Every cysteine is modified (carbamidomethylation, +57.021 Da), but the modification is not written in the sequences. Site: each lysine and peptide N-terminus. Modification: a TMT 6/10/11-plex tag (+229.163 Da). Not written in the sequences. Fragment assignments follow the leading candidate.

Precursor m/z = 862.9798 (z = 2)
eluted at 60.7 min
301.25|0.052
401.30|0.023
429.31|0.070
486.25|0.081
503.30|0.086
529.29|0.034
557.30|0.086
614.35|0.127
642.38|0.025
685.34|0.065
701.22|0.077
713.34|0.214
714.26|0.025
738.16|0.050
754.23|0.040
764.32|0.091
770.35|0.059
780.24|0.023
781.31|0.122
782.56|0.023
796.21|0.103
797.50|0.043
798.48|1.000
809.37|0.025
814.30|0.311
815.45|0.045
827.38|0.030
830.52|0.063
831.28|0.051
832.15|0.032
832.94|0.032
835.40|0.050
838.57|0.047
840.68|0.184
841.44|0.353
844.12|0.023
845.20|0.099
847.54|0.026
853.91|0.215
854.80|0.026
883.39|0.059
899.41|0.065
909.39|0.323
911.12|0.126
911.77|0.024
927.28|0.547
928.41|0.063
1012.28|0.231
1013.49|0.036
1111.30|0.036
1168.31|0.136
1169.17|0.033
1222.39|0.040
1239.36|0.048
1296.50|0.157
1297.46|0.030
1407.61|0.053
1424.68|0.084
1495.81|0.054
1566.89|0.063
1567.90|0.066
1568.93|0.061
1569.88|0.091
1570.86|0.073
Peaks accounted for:
503.30,y5
701.22,y7
798.48,y8
1012.28,y10
1168.31,y12
1296.50,y14
1424.68,y15
429.31,b2
486.25,b3
557.30,b4
614.35,b5
713.34,b6
814.30,b7
927.28,b8
780.24,y8-H2O
781.31,y8-NH3
1407.61,y15-NH3
796.21,b7-H2O
797.50,b7-NH3
909.39,b8-H2O
401.30,a2
529.29,a4
685.34,a6
899.41,a8
853.91,precursor-H2O(2+)
714.26,b6 M+1
815.45,b7 M+1
928.41,b8 M+1
1169.17,y12 M+1
1297.46,y14 M+1
Possible identities: {"AQGAGVTLPPTPSGSR": 0.99}
Mods: only the fixed ones; Explained intensity: 67%; From protein: Pyridoxal-dependent decarboxylase domain-containing protein 1 (PDXDC1, Q6P996); Measured neutral mass: 1723.945 Da

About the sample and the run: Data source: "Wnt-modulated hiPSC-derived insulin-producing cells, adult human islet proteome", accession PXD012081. The material is from Homo sapiens. Sample conditions: run type: fraction series; material: hiPSC-derived pancreatic endocrine cells and adult pancreatic islets (mixed in TMT pool); extract: basic pH reversed-phase peptide fraction. For digestion, trypsin was used. Instrument used: Orbitrap Fusion. Fragmentation used: CID. Low-resolution MS/MS; allow 0.5 m/z on fragment masses.